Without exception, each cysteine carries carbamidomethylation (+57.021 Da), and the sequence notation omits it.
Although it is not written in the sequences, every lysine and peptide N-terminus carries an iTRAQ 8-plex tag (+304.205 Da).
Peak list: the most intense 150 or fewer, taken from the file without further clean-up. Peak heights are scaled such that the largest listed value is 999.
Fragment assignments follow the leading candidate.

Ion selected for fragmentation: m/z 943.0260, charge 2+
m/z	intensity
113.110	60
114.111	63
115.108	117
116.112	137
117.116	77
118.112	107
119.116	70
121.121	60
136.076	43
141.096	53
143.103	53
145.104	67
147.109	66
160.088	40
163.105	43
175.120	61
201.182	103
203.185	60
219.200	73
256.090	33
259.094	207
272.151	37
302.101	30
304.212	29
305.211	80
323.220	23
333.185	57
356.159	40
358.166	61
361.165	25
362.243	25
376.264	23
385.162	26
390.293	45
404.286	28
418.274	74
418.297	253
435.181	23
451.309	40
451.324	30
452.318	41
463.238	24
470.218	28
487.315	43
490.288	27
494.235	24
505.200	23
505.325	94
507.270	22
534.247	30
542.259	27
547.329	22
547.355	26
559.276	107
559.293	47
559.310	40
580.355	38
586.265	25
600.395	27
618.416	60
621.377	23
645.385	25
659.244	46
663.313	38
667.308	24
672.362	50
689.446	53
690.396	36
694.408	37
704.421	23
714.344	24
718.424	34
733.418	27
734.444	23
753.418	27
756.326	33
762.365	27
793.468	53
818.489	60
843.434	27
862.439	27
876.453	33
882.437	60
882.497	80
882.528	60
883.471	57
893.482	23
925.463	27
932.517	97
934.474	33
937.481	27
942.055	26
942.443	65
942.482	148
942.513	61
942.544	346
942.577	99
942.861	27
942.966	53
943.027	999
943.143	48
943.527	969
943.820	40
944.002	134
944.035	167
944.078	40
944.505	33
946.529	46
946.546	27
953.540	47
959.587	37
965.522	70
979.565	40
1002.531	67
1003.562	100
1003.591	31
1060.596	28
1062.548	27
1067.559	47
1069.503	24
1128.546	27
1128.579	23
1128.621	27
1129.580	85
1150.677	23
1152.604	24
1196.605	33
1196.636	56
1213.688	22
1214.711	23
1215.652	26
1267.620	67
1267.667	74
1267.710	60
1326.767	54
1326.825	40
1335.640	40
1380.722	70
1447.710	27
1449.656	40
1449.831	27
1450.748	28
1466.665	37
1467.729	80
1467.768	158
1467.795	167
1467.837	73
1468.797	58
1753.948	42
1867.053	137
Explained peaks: 175.120: y1, 333.185: y3, 559.276: y5, 672.362: y6, 882.497: y8, 953.540: y9, 1067.559: y10, 1196.636: y11, 1267.667: y12, 1380.722: y13, 1467.768: y14, 418.297: b1, 505.325: b2, 618.416: b3, 689.446: b4, 818.489: b5, 932.517: b6, 1003.562: b7, 1213.688: b9, 1326.767: b10, 542.259: y5-NH3, 1450.748: y14-NH3, 487.315: b2-H2O, 600.395: b3-H2O, 390.293: a1, 943.027: p^2, 305.211: whole tag, 113.110: tag reporter, 114.111: tag reporter, 115.108: tag reporter, 116.112: tag reporter, 117.116: tag reporter, 118.112: tag reporter, 119.116: tag reporter, 121.121: tag reporter, 943.527: p^2+i, 944.035: p^2+2i
Sequences that fit:
* ISIAENAPLLPEASR (70%)
* ISLAENAPLLPEASR (30%)
The I/L forms fit the peaks equally well.

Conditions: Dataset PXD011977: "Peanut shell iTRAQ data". Sample species: Arachis hypogaea. Conditions of this sample: run type: fraction series; material: shell; extract: high-pH reversed-phase peptide fraction; itraq channels: mixed treatment conditions. The enzyme used for digestion was trypsin. Mass spectrometer: TripleTOF 5600.